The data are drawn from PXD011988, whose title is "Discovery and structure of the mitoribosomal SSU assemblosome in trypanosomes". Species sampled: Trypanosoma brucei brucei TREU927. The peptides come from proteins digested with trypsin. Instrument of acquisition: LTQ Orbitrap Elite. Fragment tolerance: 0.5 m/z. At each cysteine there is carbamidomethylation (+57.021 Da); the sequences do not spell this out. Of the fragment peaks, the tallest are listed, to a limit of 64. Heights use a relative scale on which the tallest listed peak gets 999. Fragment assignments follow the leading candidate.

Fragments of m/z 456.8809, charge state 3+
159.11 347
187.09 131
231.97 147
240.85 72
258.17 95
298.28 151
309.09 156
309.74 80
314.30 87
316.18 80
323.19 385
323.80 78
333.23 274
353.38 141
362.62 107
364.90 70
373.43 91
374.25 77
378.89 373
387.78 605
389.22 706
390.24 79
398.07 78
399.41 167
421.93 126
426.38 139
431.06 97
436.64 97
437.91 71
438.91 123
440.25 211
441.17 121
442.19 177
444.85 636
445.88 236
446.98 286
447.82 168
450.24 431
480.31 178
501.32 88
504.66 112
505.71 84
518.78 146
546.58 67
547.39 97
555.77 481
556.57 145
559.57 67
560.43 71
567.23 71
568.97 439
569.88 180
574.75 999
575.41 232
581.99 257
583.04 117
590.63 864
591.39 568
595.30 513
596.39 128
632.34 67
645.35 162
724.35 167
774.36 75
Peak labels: 231.97 -> y2 | 333.23 -> y3 | 480.31 -> y4 | 240.85 -> y4++ | 595.30 -> y5 | 298.28 -> y5++ | 724.35 -> y6 | 362.62 -> y6++ | 258.17 -> b2 | 645.35 -> b5 | 323.19 -> b5++ | 774.36 -> b6 | 387.78 -> b6++ | 518.78 -> b8++ | 316.18 -> y3-NH3 | 442.19 -> b4-NH3 | 378.89 -> b6-H2O++ | 560.43 -> b9-H2O++ | 159.11 -> imm W | 596.39 -> y5 M+1
Top hit: TRNSWEDFTGR - 0.99
Calculated mass: 1367.6218 Da; Cleavages seen: 6 of 10; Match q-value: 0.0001; Taxon: Trypanosoma brucei; Residues the ladder does not order: T1-R2, N3-W5, G10-R11